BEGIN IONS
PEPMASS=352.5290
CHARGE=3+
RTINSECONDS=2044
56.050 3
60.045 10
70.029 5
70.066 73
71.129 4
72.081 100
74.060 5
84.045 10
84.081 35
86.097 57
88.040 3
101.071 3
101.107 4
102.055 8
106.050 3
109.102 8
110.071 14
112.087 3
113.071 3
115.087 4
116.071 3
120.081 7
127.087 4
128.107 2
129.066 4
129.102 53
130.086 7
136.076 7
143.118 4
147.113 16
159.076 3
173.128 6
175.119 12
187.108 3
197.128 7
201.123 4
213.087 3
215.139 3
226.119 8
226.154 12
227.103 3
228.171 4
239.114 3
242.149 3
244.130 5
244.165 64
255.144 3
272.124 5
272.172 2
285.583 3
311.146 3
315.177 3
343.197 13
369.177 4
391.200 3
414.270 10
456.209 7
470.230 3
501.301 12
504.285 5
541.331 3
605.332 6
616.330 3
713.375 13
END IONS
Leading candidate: VKDPN(deam)SGLPK
Posterior probability: 0.99
Could also be: none
Modified residues: deamidation on N5
Molecular formula: C46H78N12O16
Calculated mass: 1054.5659 Da
Intensity explained: 73%
Backbone bonds with an ion: 7 of 9
Protein: Drebrin-like protein (DBNL, Q9UJU6)
Position in protein: 69-78
Species: Homo sapiens
Measured neutral mass: 1054.565 Da
Stretches of unproven order: V1-K2, G7-L8
Assigned peaks:
imm S	60.045
imm P	70.066
imm V	72.081
y1^2	74.060
imm K-17	84.081
imm L/I	86.097
imm D	88.040
imm K	101.107
y1-18	129.102
y1-17	130.086
y1	147.113
internal DP	213.087
y2-18	226.154
b2	228.171
y5-18^2	242.149
internal KD	244.130
y2	244.165
b3	343.197
y4	414.270
internal KDPN(deam)	456.209
y5	501.301
y6	616.330
y7	713.375

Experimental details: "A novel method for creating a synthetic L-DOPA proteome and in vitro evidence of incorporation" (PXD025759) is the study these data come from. Organism: Homo sapiens. Sample conditions: strain: SH-SY5Y; material: cell lysate tryptic digest (pooled, untreated cells); treatment: none (unconverted control digest); dose: none. enzyme=trypsin. Acquisition instrument: Q Exactive.